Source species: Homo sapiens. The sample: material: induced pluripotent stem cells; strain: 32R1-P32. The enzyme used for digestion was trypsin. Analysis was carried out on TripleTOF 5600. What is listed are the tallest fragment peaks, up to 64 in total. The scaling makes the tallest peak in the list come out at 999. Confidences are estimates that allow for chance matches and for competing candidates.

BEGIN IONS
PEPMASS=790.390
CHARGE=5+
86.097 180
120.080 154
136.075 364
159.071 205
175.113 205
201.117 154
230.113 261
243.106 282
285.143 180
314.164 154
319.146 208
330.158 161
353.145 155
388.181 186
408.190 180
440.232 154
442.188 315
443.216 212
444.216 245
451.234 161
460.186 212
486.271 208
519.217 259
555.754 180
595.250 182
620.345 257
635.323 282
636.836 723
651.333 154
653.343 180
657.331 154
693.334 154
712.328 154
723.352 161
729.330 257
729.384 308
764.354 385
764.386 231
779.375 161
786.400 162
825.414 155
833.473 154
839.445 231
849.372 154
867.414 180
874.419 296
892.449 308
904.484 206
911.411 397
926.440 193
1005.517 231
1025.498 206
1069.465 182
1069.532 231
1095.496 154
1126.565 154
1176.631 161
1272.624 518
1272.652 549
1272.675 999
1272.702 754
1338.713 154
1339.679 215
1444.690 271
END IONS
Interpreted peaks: y5+ (620.345), y7+ +FH (904.484), y8+ +T (1005.517), y11+ +PGL (1272.675), y11++ (636.836), b4+ (388.181), b5+ +M (519.217), y7-NH3++ (444.216), b7-NH3+ (712.328), b8-H2O+ (874.419), int PGLTFH (653.343), L/I immonium (86.097), F immonium (120.080), Y immonium (136.075)
Proposed peptide: TGTQMPIYVTGITNHQNPFSFGNAVPGLTFHWSVTK
ID confidence: 60%
Other possibilities: none found